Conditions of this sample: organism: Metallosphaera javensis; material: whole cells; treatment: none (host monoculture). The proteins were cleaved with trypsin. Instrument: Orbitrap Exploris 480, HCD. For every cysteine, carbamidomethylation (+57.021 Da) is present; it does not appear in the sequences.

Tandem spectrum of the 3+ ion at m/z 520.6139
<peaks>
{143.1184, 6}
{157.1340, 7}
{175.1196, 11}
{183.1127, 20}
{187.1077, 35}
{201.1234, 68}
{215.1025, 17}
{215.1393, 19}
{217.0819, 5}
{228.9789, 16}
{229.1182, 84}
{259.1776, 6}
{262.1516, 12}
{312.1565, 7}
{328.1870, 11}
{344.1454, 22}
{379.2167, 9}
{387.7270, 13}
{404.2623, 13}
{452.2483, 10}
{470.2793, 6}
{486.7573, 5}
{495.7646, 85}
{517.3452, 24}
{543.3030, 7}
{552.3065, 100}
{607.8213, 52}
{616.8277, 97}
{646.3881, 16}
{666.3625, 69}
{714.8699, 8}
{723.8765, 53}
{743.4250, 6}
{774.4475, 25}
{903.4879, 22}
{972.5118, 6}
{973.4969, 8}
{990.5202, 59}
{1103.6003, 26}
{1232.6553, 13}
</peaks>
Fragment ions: no assignments
Top candidate: no confident match